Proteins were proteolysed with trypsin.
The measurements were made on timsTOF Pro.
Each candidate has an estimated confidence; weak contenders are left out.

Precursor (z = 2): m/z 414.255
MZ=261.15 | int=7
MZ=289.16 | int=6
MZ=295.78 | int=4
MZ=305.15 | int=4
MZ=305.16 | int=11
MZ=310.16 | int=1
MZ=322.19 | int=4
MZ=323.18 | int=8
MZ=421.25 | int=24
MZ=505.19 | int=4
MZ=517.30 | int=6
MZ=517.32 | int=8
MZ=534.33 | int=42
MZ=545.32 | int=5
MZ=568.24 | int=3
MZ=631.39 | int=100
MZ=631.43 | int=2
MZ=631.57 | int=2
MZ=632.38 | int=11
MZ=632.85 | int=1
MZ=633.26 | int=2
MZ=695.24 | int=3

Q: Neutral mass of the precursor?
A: It is 826.495 Da, since (m/z − 1.00728) × 2 gives that value.

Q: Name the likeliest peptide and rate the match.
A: PVPIVFR
Est. probability: 0.95

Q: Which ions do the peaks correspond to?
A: 322.19 y2, 421.25 y3, 534.33 y4, 631.39 y5, 305.16 y2-NH3, 517.32 y4-NH3

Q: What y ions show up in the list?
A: y2, y3, y4 and y5.